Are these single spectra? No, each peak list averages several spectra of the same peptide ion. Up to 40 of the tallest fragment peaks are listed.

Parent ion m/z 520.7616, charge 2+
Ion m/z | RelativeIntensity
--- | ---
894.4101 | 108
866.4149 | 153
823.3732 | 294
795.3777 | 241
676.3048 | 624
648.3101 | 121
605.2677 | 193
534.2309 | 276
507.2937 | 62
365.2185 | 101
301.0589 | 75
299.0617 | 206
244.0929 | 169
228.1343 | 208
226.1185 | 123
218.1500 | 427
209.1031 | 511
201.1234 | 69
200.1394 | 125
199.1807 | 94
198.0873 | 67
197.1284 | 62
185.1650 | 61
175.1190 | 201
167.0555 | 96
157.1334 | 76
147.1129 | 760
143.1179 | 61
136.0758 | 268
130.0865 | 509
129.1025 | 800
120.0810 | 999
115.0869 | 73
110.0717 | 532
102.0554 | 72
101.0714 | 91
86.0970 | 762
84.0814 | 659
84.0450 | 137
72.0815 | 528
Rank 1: RDFDAAFAK
Confidence: 99%
Molecular formula: C47H69N13O14
Intensity explained: 59%
Bond coverage: 5 of 8
Source protein: Ribonuclease I (rna, P21338)
Species: Escherichia coli
Order taken from the database: R1-D4
Fragment annotation: 84.0814 [K-NH3 immonium] | 120.0810 [F immonium] | 129.1025 [y1-H2O+] | 130.0865 [y1-NH3+] | 147.1129 [y1+] | 200.1394 [y2-H2O+] | 201.1234 [y2-NH3+] | 218.1500 [y2+] | 365.2185 [y3+] | 507.2937 [y5+] | 534.2309 [b4+] | 605.2677 [b5+] | 648.3101 [a6+] | 676.3048 [b6+] | 795.3777 [a7+] | 823.3732 [b7+] | 866.4149 [a8+] | 894.4101 [b8+]

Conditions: The origin of the sample is Escherichia coli. Frag. method: HCD.